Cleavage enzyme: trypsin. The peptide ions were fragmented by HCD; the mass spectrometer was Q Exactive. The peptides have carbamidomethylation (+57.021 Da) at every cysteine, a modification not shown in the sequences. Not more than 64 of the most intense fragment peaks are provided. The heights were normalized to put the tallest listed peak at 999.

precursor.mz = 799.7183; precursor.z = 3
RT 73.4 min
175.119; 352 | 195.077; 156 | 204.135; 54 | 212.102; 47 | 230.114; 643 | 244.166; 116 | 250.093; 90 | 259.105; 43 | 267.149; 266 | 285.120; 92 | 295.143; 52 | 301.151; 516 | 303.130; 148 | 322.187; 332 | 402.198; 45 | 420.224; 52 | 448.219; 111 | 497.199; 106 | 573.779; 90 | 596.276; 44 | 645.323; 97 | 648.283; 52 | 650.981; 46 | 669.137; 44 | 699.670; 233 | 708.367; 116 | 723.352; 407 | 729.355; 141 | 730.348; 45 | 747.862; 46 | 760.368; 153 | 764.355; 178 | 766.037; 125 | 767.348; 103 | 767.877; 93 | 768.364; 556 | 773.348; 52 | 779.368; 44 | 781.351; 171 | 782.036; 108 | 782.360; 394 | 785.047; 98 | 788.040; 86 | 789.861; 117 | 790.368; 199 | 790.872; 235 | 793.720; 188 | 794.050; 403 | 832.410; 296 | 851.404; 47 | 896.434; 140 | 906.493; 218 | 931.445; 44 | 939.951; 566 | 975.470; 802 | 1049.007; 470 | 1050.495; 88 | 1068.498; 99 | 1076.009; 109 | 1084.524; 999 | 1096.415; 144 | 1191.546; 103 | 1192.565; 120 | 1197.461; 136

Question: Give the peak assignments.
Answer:
- y(1), 175.119
- b(2)-H2O, 212.102
- b(2), 230.114
- b(3), 301.151
- a(4), 420.224
- b(4), 448.219
- y(10)++, 573.779
- y(18)+++, 699.670
- y(19)+++, 723.352
- y(20)+++, 766.037
- y(13)++, 768.364
- prec-H2O+++, 793.720
- prec-NH3+++, 794.050
- y(14)++, 832.410
- y(15)++, 896.434
- y(16)-NH3++, 931.445
- y(16)++, 939.951
- y(17)++, 975.470
- y(18)++, 1049.007
- y(19)-NH3++, 1076.009
- y(19)++, 1084.524

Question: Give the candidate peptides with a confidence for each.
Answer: TQAFASQKPYETERDTASPNR
Probability: 99%